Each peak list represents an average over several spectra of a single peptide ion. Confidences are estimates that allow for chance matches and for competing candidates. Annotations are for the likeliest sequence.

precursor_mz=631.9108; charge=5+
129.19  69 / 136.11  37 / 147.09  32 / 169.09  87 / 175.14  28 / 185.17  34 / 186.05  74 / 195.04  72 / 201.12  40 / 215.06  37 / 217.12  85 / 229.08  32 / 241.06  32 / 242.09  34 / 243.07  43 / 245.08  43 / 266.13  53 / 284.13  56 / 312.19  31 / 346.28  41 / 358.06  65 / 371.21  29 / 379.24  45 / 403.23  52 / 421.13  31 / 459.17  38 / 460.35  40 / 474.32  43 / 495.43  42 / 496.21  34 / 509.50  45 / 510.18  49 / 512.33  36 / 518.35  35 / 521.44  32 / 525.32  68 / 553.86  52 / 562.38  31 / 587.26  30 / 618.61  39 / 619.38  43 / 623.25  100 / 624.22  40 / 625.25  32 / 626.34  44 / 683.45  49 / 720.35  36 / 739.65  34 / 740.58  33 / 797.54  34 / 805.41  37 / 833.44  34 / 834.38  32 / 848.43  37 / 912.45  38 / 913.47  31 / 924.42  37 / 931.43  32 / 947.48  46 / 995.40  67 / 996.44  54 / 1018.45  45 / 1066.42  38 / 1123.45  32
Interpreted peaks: 147.09 y1, 217.12 a2, 245.08 b2, 266.13 y2-H2O, 284.13 y2, 312.19 b5 2+, 358.06 b3, 421.13 y3, 474.32 b9 2+, 623.25 b5, 624.22 b5 iso1, 720.35 b6, 833.44 b7, 912.45 y15 2+, 924.42 y7, 947.48 b9, 995.40 y8, 996.44 y8 iso1, 1018.45 b10, 1123.45 y9
Proposed peptide: IMIHQPLGGAQGQ[Deamidated]ETDLEIQANEM[Oxidation]LHHK (uncertain, 50%); IMIHQPLGGAQ[Deamidated]GQETDLEIQANEM[Oxidation]LHHK (uncertain, 45%)

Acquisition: The sample analysed here came from Zea mays. The data were collected using HCD fragmentation. The fragment scans are low resolution (about ±0.5 m/z).